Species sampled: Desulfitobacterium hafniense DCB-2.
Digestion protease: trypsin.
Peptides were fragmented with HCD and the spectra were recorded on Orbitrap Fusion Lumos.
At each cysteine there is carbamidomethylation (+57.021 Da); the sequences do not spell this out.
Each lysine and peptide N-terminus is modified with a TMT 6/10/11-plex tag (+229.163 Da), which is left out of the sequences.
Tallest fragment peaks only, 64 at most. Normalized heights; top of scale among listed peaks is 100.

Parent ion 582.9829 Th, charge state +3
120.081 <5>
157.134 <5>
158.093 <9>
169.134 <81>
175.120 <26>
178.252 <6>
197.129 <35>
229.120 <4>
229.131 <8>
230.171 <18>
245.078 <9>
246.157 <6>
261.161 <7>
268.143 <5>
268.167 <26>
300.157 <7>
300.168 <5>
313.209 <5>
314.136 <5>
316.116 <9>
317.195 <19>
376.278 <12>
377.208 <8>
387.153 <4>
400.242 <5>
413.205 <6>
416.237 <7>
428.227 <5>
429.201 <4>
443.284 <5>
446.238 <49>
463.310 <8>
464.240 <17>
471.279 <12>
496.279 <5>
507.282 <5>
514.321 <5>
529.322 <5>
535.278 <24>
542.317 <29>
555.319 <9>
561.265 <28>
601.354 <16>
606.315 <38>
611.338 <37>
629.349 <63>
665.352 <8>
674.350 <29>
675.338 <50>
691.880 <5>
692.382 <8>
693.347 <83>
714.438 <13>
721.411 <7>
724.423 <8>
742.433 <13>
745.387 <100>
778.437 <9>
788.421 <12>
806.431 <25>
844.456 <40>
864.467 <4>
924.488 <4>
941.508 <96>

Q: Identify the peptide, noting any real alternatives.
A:
- M(ox)SAASIPVALDEAAR (confident)

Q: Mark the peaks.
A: 175.120 [y(1)], 246.157 [y(2)], 317.195 [y(3)], 446.238 [y(4)], 561.265 [y(5)], 674.350 [y(6)], 745.387 [y(7)], 844.456 [y(8)], 941.508 [y(9)], 377.208 [b(1)], 464.240 [b(2)], 535.278 [b(3)], 606.315 [b(4)], 693.347 [b(5)], 806.431 [b(6)], 158.093 [y(1)-NH3], 229.131 [y(2)-NH3], 300.168 [y(3)-NH3], 428.227 [y(4)-H2O], 924.488 [y(9)-NH3], 400.242 [b(2)-CH4SO], 471.279 [b(3)-CH4SO], 542.317 [b(4)-CH4SO], 629.349 [b(5)-CH4SO], 675.338 [b(5)-H2O], 742.433 [b(6)-CH4SO], 788.421 [b(6)-H2O], 507.282 [a(3)], 665.352 [a(5)], 778.437 [a(6)], 169.134 [internal PV-CO], 197.129 [internal PV], 229.120 [internal LD], 245.078 [internal DE], 268.167 [internal PVA], 300.157 [internal ALD], 316.116 [internal DEA], 387.153 [internal DEAA], 429.201 [internal ALDE], 496.279 [internal PVALD], 230.171 [cleaved tag]

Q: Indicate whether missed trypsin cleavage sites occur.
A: No site was missed.

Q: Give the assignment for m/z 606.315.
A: The m/z 606.315 peak is b(4), meaning the first 4 residues (MSAA), charge 1+.